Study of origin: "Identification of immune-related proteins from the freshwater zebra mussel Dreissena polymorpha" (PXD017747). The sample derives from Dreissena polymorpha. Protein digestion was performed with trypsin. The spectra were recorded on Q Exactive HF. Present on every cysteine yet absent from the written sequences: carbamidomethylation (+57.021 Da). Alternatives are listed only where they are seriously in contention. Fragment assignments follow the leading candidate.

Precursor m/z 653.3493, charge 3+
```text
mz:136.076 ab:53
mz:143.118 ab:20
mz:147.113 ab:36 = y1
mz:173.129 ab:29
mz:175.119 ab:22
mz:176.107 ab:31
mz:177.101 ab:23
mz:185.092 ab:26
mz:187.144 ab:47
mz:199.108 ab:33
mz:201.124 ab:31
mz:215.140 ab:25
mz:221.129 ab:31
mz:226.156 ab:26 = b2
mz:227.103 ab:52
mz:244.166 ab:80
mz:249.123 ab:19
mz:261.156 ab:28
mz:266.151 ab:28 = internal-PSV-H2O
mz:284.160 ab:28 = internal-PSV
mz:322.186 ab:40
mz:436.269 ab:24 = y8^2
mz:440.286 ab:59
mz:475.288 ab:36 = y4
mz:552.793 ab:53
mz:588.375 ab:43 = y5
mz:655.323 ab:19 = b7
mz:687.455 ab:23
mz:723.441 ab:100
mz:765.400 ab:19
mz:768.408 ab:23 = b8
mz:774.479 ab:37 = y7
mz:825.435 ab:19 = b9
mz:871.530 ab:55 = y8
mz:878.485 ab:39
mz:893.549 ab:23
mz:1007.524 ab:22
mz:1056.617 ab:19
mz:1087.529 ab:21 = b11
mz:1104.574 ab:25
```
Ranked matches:
  KPPGAM(ox)GIGFDPSVLSQLK (firm)
Explained intensity: 29%
Bonds covered: 9 of 18